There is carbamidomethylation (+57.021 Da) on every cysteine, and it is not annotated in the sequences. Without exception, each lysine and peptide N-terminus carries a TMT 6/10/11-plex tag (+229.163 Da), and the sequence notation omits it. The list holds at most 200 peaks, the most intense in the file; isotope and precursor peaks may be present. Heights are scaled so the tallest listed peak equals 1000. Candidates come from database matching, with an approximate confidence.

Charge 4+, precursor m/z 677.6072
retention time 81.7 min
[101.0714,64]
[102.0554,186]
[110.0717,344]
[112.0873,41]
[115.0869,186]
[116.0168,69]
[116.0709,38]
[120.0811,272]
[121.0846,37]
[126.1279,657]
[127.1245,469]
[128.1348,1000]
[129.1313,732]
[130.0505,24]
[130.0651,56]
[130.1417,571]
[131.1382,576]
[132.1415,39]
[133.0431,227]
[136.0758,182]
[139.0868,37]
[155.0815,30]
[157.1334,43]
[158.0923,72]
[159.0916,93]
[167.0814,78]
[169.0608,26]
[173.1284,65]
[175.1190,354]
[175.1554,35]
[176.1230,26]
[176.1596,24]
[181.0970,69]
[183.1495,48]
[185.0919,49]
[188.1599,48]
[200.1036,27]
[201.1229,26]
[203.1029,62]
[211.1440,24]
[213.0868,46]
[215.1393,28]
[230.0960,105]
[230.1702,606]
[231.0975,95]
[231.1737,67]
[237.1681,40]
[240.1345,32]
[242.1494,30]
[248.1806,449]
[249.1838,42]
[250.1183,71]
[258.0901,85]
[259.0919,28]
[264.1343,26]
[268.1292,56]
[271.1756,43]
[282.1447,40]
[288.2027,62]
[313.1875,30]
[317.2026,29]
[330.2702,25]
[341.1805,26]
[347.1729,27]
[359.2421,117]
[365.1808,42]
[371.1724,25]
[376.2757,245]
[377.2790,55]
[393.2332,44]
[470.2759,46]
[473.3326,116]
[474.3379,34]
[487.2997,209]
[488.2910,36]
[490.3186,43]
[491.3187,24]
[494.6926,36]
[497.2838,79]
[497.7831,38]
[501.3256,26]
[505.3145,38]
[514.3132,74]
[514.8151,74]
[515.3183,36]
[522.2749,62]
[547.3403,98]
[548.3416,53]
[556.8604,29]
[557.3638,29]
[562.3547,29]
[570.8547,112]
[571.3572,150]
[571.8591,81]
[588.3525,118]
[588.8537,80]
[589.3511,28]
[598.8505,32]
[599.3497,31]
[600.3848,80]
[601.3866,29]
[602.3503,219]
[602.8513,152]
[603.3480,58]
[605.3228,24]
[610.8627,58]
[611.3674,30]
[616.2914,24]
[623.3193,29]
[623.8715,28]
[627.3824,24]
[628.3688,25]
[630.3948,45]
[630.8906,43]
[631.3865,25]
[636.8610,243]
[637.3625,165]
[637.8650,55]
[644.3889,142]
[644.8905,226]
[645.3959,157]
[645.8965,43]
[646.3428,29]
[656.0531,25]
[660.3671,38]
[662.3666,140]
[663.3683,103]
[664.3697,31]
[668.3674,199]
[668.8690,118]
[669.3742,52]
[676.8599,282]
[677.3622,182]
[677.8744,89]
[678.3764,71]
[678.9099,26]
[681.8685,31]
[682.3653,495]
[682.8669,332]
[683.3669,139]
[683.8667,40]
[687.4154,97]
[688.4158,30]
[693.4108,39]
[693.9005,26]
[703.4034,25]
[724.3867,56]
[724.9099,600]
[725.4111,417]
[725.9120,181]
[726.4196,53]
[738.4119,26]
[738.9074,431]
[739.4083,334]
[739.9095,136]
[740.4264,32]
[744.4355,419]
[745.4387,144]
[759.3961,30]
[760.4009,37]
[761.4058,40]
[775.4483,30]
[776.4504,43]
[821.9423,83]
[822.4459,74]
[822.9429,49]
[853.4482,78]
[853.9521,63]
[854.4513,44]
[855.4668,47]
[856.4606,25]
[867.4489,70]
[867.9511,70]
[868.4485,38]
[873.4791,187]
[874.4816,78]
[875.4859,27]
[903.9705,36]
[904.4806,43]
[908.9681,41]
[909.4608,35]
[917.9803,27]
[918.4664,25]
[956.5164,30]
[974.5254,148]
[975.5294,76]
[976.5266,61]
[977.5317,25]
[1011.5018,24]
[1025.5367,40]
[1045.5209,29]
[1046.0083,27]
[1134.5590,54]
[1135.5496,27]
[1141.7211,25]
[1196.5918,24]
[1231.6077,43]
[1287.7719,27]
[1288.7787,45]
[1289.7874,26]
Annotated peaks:
ion	m/z
imm(Q)	101.0714
imm(E)	102.0554
imm(R-NH3)	112.0873
reporter ion	126.1279
reporter ion	127.1245
reporter ion	128.1348
reporter ion	129.1313
reporter ion	130.1417
reporter ion	131.1382
reporter ion isotope	132.1415
imm(C(cam))	133.0431
imm(Y)	136.0758
y1-NH3	158.0923
y1	175.1190
y1 isotope	176.1230
tag ion	230.1702
tag ion isotope	231.1737
y2-NH3	271.1756
y2	288.2027
IQA internal	313.1875
y3	359.2421
PIC internal	371.1724
b1	393.2332
y4-NH3	470.2759
y4	487.2997
b6 2+	497.2838
b6 2+ isotope	497.7831
b2	522.2749
y5	600.3848
y5 isotope	601.3866
b8 2+	602.3503
b8 2+ isotope	602.8513
b8 2+ 2nd isotope	603.3480
b3	623.3193
b9 2+	682.3653
b9 2+ isotope	682.8669
b9 2+ 2nd isotope	683.3669
b9 2+ 3rd isotope	683.8667
y6	687.4154
y6 isotope	688.4158
b10 2+	738.9074
b10 2+ isotope	739.4083
b10 2+ 2nd isotope	739.9095
y7	744.4355
y7 isotope	745.4387
y8-H2O	855.4668
b12 2+	867.4489
b12 2+ isotope	867.9511
b12 2+ 2nd isotope	868.4485
y8	873.4791
y8 isotope	874.4816
y8 2nd isotope	875.4859
b13-H2O 2+	908.9681
b13 2+	917.9803
y9-H2O	956.5164
y9	974.5254
y9 isotope	975.5294
y9 2nd isotope	976.5266
y9 3rd isotope	977.5317
b16-H2O 2+	1045.5209
b16-NH3 2+	1046.0083
y10	1134.5590
y11	1231.6077
Peptide: YETTIRPICLPCTEGSIQALR
Probability correct: 99%
Modifications: only the fixed ones; Chemical formula: C114[13C]4H196N31[15N]O36S2; From protein: Complement factor B (CFB, P81187); Taxon: Bos taurus; Measured neutral mass: 2706.400 Da; Order taken from the database: T4-R6, P7-I8

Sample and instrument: Source organism: Bos taurus. Digestion enzyme: trypsin. Measurements were performed with Q Exactive as the instrument.